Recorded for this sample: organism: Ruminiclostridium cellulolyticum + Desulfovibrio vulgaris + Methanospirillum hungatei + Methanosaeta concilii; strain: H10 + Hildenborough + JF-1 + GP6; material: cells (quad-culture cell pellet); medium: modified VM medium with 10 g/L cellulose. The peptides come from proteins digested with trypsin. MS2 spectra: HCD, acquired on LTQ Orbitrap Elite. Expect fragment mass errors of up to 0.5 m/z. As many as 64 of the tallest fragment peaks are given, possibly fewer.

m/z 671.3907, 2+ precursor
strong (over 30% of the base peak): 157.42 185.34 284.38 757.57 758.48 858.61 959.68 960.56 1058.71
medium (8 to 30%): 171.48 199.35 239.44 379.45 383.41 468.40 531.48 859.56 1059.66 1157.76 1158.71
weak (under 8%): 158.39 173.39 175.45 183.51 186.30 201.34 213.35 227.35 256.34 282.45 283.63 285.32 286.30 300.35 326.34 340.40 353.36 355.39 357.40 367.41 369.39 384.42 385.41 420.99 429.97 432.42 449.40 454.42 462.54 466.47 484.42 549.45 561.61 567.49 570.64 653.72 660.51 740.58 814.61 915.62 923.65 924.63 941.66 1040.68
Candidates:
#1 AIVVTTPEVSAVR [0.99]
Modifications: none
Mass error: +0.4 ppm
Protein: Septum site-determining protein MinD (Ccel_2558, B8I6C1)
Position in protein: 138-150
Species: Ruminiclostridium cellulolyticum
Measured neutral mass: 1340.767 Da
Order taken from the database: A1-I2, S10-R13
Labelled peaks:
157.42 a(2)
185.34 b(2)
284.38 b(3)
355.39 a(4)
379.45 y(7)++
383.41 b(4)
384.42 b(4) M+1
429.97 y(8)++
432.42 y(4)
466.47 b(5)-H2O
484.42 b(5)
531.48 y(5)
567.49 b(6)-H2O
660.51 y(6)
740.58 y(7)-NH3
757.57 y(7)
758.48 y(7) M+1
858.61 y(8)
859.56 y(8) M+1
941.66 y(9)-H2O
959.68 y(9)
960.56 y(9) M+1
1058.71 y(10)
1059.66 y(10) M+1
1157.76 y(11)
1158.71 y(11) M+1